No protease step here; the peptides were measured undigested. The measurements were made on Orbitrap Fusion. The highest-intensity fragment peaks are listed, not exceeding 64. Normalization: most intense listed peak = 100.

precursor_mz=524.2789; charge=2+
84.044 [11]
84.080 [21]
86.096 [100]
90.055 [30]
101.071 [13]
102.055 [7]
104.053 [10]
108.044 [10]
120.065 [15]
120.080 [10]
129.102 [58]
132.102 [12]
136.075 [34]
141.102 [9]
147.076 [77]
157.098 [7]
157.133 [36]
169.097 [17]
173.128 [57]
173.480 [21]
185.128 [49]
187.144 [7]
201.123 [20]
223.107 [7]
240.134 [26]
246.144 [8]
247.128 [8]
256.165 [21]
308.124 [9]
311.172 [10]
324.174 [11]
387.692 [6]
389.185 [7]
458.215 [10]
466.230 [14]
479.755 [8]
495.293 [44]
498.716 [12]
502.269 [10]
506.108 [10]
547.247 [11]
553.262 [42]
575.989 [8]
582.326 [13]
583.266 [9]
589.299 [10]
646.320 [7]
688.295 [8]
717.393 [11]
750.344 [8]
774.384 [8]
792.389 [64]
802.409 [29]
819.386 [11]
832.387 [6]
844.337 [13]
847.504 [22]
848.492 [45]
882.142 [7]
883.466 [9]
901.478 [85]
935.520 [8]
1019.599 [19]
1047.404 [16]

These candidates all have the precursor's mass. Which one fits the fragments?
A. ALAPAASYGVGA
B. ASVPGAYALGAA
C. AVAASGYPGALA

Pick A, ALAPAASYGVGA.

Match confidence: very strong
Annotation: 90.055 is y1; 147.076 is y2; 246.144 is y3; 466.230 is y5; 553.262 is y6; 792.389 is y9; 185.128 is b2; 256.165 is b3; 495.293 is b6; 582.326 is b7; 802.409 is b9; 901.478 is b10; 774.384 is y9-18; 883.466 is b10-18; 157.133 is a2; 129.102 is int. GV-28; 141.102 is int. AP-28; 157.098 is int. GV; 169.097 is int. AP; 240.134 is int. APA; 308.124 is int. SYG; 311.172 is int. APAA; 547.247 is int. PAASYG; 86.096 is Imm-L/I; 136.075 is Imm-Y